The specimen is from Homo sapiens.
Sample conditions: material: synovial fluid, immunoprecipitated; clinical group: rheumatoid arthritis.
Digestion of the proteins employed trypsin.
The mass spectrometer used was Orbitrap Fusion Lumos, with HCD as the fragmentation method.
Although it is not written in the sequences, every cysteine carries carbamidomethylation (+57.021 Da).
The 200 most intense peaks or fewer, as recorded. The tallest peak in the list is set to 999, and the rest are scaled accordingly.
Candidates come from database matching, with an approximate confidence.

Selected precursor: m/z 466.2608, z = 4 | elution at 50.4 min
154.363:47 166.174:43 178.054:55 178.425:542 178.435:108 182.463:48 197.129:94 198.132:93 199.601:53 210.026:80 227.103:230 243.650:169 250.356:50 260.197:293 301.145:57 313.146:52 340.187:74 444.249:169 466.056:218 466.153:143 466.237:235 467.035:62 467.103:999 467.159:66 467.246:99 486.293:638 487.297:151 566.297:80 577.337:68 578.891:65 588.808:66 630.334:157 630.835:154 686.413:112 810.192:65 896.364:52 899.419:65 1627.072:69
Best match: RM(+15.99)KALVEQGFTVPEIK
How sure: about even, 60%
Peaks accounted for:
ion	m/z
y4	486.293
y2	260.197
y4^2+	243.650
b11-H2O^2+	630.334
b11-H2O^2+ isotope	630.835
y4 isotope	487.297
y6	686.413
int. PEI	340.187